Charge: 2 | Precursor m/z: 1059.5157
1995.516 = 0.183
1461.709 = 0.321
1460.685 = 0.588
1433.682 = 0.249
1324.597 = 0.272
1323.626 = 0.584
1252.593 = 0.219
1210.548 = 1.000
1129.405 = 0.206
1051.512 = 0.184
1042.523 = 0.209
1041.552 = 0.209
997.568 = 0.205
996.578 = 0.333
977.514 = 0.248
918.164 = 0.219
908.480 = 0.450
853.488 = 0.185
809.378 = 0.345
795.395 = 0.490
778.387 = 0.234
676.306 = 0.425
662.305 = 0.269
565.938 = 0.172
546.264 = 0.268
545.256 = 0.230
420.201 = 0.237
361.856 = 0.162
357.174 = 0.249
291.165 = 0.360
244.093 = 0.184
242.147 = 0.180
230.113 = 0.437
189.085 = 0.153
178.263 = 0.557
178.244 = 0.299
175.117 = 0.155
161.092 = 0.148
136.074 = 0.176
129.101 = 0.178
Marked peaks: 291.165 is y3, 420.201 is y4, 662.305 is y6, 809.378 is y7, 1210.548 is y10, 1323.626 is y11, 1460.685 is y12, 189.085 is b2, 545.256 is b5, 795.395 is b7, 908.480 is b8, 129.101 is y1-H2O, 977.514 is b9-H2O, 161.092 is a2, 242.147 is internal-LQ, 244.093 is internal-QD, 357.174 is internal-LQD
First choice: TSLQDIHISWQFNQEGSK (0.99)
Mods: none
Error: -0.4 ppm
Intensity explained: 50%
Observed mass: 2117.017 Da
Stretches of unproven order: T1-S2, L3-D5, S9-Q11, N13-Q14, G16-K18

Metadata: Conditions of this sample: organism: Saccharomyces cerevisiae. Digestion protease: trypsin. These are HCD spectra.